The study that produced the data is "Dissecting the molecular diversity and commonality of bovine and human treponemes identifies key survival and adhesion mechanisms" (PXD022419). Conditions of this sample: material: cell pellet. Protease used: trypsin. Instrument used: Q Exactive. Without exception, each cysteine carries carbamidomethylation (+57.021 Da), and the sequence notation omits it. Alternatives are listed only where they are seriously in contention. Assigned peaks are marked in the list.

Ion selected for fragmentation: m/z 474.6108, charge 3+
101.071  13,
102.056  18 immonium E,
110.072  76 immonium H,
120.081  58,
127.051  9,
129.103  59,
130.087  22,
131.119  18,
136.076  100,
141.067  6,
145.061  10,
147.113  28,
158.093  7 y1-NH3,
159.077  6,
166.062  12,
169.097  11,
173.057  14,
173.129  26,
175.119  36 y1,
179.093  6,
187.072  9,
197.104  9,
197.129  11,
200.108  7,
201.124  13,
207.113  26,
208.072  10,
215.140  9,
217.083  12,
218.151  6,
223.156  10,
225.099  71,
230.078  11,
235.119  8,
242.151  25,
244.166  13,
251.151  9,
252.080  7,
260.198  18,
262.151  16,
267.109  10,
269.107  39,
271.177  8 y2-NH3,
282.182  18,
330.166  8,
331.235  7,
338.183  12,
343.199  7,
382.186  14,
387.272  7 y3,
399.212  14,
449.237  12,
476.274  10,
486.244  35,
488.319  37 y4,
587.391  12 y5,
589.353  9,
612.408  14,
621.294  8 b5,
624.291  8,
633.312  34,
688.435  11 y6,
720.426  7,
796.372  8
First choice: KPHEEITVTVLR (confidence 0.99)
Chemical formula: C63H108N18O19
Share of listed intensity explained: 19%
Bond coverage: 6 of 11
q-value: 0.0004
Residues whose order the peaks leave open: K1-E5, V10-L11
Likely co-fragmented peptide: MHLNQYFSHSR/3 at m/z 473.89, with 262.15 (y2) | 269.11 (b2) | 399.21 (y3) | 486.24 (y4) | 624.29 (b5) | 633.31 (y5) | 796.37 (y6)